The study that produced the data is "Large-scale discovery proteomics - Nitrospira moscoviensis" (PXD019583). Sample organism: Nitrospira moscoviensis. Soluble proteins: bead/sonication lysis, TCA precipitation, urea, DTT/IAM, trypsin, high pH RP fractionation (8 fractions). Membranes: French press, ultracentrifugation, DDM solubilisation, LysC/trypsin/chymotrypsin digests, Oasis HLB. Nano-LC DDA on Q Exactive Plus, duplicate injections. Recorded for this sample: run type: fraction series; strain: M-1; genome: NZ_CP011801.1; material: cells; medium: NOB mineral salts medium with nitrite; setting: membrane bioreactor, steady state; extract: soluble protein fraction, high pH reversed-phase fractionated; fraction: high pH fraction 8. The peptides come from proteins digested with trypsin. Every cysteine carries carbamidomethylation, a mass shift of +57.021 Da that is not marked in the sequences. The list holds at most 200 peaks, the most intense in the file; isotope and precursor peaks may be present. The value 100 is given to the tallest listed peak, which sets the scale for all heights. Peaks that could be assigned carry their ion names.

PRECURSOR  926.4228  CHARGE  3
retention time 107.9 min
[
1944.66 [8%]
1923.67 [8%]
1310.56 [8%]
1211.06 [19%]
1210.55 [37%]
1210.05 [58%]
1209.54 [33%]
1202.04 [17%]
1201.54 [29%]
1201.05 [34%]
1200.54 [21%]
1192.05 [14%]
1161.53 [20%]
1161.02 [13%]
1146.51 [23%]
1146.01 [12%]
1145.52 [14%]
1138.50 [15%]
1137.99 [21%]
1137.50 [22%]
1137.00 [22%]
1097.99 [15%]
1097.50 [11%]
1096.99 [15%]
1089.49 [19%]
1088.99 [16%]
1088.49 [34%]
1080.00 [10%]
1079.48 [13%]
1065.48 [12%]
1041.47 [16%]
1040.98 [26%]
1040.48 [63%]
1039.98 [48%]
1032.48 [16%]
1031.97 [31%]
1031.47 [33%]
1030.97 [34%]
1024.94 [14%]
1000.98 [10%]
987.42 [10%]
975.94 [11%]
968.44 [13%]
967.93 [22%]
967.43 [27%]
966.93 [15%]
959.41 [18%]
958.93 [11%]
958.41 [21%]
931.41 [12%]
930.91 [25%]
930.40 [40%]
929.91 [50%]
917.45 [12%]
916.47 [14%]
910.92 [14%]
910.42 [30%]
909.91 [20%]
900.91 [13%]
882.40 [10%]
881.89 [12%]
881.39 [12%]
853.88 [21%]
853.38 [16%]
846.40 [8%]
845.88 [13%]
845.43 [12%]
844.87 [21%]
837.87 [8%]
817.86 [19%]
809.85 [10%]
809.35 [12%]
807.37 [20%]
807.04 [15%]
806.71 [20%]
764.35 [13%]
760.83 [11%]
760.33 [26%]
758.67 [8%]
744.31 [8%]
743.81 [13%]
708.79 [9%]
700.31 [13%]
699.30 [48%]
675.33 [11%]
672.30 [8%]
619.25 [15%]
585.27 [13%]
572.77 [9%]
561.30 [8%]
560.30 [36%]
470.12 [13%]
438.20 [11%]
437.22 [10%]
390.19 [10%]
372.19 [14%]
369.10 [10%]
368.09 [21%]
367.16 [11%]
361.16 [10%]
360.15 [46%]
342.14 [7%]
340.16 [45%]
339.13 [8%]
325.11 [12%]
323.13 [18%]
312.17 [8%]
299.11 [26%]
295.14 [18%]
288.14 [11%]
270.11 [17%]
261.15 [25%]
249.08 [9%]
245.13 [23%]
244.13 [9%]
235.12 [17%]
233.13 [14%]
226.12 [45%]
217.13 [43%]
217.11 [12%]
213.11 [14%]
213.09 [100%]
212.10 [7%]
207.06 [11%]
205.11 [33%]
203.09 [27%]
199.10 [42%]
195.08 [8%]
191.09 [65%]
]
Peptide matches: unassigned
Neutral mass: 2776.247 Da